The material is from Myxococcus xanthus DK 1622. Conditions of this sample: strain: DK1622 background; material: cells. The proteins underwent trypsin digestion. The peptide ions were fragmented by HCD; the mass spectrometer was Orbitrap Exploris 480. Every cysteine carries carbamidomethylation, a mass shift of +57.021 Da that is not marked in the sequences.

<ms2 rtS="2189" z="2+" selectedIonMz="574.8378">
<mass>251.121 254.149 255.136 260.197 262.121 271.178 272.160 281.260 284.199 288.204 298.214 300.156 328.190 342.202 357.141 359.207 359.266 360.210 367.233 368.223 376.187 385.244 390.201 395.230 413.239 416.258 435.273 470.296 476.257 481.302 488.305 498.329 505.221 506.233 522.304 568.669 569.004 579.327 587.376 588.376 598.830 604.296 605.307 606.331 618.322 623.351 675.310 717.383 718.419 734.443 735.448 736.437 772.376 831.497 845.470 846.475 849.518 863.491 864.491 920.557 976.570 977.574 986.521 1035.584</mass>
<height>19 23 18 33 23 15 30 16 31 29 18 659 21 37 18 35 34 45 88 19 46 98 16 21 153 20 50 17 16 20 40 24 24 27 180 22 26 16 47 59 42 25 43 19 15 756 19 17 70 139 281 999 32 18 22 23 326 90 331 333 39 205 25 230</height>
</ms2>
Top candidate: LDALLTSFLR (99%)
Modifications: none; Elemental formula: C53H89N13O15; Monoisotopic mass: 1147.6601 Da; Share of listed intensity explained: 65%; Bonds covered: 8 of 9; Protein match: Conserved domain protein (MXAN_5701, Q1D0I4); Species: Myxococcus xanthus; Neutral mass: 1147.661 Da; Residues whose order the peaks leave open: L9-R10
Labelled peaks: 288.20 y2 | 435.27 y3 | 522.30 y4 | 623.35 y5 | 736.44 y6 | 849.52 y7 | 920.56 y8 | 1035.58 y9 | 300.16 b3 | 413.24 b4 | 271.18 y2-NH3 | 606.33 y5-NH3 | 718.42 y6-H2O | 360.21 y6-NH3(2+) | 416.26 y7-H2O(2+) | 395.23 b4-H2O | 272.16 a3 | 385.24 a4 | 298.21 internal ALL
Probably co-isolated: GIIEFVEVLK, charge 2, m/z 573.84; its peaks: 260.20 y2 | 284.20 b3 | 359.27 y3 | 488.31 y4 | 587.38 y5 | 734.44 y6 | 863.49 y7 | 976.57 y8